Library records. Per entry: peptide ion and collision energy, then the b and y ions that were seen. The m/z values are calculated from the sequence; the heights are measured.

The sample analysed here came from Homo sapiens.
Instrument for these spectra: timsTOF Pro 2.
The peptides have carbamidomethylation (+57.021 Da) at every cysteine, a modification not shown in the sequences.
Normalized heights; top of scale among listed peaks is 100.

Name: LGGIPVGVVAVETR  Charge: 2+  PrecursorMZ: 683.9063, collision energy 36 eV
276.167 : 63 "y2";
341.218 : 37 "b4";
405.209 : 31 "y3";
504.278 : 37 "y4";
537.340 : 19 "b6";
575.315 : 5 "y5";
594.361 : 26 "b7";
674.383 : 28 "y6";
693.429 : 37 "b8";
773.452 : 75 "y7";
830.473 : 51 "y8";
929.541 : 36 "y9";
962.603 : 25 "b11";
1026.594 : 100 "y10";
1253.721 : 24 "y13"

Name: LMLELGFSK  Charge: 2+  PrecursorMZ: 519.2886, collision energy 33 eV
245.132 : 76 "b2";
438.235 : 99 "y4";
487.258 : 44 "b4";
551.319 : 100 "y5";
680.361 : 48 "y6";
793.445 : 80 "y7";
924.486 : 53 "y8"

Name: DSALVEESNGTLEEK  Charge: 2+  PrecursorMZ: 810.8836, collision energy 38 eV
274.103 : 54 "b3";
276.155 : 62 "y2";
387.187 : 100 "b4";
405.198 : 40 "y3";
486.256 : 57 "b5";
518.282 : 20 "y4";
615.298 : 55 "b6";
619.330 : 49 "y5";
676.351 : 41 "y6";
744.341 : 45 "b7";
790.394 : 49 "y7";
877.426 : 75 "y8";
1002.437 : 23 "b10";
1006.469 : 20 "y9";
1135.511 : 77 "y10";
1216.569 : 43 "b12";
1234.580 : 20 "y11";
1345.612 : 29 "b13";
1347.664 : 30 "y12"